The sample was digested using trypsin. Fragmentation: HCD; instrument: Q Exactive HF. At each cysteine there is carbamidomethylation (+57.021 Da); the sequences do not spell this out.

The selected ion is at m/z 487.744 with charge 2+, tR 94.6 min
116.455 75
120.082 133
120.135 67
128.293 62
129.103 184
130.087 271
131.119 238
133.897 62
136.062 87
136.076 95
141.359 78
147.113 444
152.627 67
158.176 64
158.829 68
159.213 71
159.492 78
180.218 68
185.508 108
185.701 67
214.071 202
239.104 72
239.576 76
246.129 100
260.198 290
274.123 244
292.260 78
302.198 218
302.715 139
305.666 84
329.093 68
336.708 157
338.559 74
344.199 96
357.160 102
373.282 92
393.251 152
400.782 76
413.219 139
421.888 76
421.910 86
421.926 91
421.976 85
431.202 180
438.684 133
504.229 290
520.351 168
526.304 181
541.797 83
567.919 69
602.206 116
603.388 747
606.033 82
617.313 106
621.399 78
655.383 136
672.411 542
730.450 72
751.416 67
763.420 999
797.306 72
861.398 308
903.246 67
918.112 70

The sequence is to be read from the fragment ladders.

The neutral mass of the precursor (m/z 487.744, 2+) is 973.473 Da.

The y ladder begins at 19.018 (water plus a proton) and is read from the C-terminus:
y1 147.113: +128.095 = K
y2 260.198: +113.085 = L/I
y3 373.282: +113.084 = L/I
y4 520.351: +147.069 = F
y? 861.398: +341.047 = a gap of unknown composition
Beyond the last y ion, up to the whole peptide (MH+): 113.08 = L/I

b-ion series, N-terminus onward, starting at 1.007 (a proton):
b2 274.123: +273.116 = a gap, perhaps C(+57.02) + L/I, or S + W
b? 602.206: +328.083 = a gap of unknown composition
(MH+ - H2O) less the final b ion: 354.26 = a gap of unknown composition

Between the cleavages of b 274.123 and y 861.398, by the precursor mass: 160.03 = C(+57.02)
Between the cleavages of b 274.123 and y 520.351, by the precursor mass: 181.01 = T(+79.97)

Record: peptide LCT[Phospho]FILK, matched; mass 973.471 Da, calculated. The masses do not tell L from I, so that choice is not read from the ladders.

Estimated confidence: very strong, 99%
What each peak is: 120.082 -> immonium F | 129.103 -> y1-H2O | 130.087 -> y1-NH3 | 147.113 -> y1 | 246.129 -> a2 | 260.198 -> y2 | 274.123 -> b2 | 302.198 -> y5-H3PO4(2+) | 329.093 -> int(T[Phospho]F) | 357.160 -> b3-H3PO4 | 373.282 -> y3 | 431.202 -> y6(2+) | 504.229 -> b4-H3PO4 | 520.351 -> y4 | 602.206 -> b4 | 603.388 -> y5-H3PO4 | 617.313 -> b5-H3PO4 | 763.420 -> y6-H3PO4 | 861.398 -> y6